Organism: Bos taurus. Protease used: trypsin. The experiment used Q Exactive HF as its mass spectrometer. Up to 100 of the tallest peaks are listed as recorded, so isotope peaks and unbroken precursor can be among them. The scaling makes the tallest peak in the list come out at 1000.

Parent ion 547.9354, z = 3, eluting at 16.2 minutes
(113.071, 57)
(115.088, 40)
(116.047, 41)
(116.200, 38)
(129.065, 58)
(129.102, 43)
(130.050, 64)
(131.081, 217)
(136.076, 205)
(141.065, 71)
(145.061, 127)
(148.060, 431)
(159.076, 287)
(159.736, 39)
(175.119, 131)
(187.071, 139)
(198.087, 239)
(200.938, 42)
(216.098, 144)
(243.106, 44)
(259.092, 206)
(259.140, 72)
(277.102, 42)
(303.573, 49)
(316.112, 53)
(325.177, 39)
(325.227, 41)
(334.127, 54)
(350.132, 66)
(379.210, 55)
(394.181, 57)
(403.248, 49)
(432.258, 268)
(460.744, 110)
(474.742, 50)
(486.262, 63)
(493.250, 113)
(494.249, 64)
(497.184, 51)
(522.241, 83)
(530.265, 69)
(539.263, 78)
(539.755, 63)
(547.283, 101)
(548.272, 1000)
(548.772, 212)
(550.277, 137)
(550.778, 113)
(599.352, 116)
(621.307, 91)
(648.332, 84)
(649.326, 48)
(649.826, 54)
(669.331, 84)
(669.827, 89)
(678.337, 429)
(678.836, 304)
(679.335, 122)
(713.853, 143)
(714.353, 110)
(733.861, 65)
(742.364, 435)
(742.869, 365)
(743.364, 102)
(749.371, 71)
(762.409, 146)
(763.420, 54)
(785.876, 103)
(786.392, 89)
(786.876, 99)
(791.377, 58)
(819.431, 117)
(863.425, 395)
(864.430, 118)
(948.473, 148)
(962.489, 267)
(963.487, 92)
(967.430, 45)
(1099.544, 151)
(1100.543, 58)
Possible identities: unknown